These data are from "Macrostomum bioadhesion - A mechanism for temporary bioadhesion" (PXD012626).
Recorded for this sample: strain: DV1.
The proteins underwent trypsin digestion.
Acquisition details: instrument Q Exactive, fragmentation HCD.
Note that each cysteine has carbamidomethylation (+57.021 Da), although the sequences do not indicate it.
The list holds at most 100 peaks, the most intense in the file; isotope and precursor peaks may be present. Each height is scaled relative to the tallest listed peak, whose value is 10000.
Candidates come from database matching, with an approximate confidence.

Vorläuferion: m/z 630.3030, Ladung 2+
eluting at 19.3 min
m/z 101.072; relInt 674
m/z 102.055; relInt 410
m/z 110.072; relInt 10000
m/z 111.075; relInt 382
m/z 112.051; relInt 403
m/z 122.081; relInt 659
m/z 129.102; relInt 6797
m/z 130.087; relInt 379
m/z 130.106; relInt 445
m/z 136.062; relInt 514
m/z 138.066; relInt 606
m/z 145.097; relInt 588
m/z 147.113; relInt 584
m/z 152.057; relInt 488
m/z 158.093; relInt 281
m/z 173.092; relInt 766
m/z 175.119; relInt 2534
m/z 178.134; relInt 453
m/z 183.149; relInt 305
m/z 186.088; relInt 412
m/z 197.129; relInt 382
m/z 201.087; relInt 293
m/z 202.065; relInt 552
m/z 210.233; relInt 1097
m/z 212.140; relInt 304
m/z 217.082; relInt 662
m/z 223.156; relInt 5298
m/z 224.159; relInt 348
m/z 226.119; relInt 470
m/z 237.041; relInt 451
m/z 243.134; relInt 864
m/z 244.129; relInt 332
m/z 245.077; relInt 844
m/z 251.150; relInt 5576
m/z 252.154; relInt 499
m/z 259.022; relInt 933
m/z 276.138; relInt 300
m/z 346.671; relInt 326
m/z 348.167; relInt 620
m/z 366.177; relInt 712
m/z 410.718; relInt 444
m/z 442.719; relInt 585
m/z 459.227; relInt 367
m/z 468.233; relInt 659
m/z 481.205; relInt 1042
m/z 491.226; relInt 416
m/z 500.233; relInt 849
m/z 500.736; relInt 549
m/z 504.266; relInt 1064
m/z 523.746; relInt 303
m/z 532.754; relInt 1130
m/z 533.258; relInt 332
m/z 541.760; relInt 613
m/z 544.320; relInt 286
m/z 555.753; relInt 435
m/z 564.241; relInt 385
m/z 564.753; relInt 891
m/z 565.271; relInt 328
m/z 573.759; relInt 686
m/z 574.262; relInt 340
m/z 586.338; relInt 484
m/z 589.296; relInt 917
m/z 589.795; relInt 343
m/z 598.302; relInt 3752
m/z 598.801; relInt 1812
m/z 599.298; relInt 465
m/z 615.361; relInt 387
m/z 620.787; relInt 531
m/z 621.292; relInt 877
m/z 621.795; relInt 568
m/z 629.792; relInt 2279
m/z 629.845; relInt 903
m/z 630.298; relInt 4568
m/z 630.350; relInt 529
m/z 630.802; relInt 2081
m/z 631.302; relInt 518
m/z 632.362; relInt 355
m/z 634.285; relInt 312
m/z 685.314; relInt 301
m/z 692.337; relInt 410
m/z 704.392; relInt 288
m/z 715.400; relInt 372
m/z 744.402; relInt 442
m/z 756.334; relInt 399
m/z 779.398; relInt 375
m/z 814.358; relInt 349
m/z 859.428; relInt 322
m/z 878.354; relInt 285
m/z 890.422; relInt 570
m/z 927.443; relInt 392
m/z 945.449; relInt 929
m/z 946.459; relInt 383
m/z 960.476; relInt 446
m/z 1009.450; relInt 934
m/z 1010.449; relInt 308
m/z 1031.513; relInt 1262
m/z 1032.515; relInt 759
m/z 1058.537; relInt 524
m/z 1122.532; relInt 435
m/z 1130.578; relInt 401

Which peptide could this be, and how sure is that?
#1 HLDDM(ox)KKDEL | very high, 99%

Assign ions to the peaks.
immonium H at 110.07, b2 at 251.15, a2 at 223.16, precursor++ at 630.30, precursor-CH4SO++ at 598.30, precursor++ M+1 at 630.80, precursor-CH4SO++ M+1 at 598.80, y4 at 504.27, b4 at 481.21, y8 at 1009.45, y8-CH4SO at 945.45, b9++ at 564.75, precursor-H2O++ at 621.29, y2-H2O at 243.13, b8++ at 500.23, internal-DE at 245.08, b3 at 366.18, internal-DE-CO at 217.08, b3-H2O at 348.17, b7++ at 442.72, precursor-H2O++ M+1 at 621.80, b8++ M+1 at 500.74, y9-CH4SO at 1058.54, precursor++ M+2 at 631.30, b2 M+1 at 252.15, precursor-CH4SO++ M+2 at 599.30, b9-H2O++ at 555.75, y9 at 1122.53, b8-H2O++ at 491.23, immonium E at 102.06, b6-CH4SO at 692.34, b6 at 756.33, b5-CH4SO at 564.24, y8-CH4SO M+1 at 946.46, immonium H M+1 at 111.08, y6 at 779.40, y6-CH4SO at 715.40, y5 at 632.36, a2 M+1 at 224.16, internal-KD at 244.13, y8 M+1 at 1010.45, internal-M(ox)K at 276.14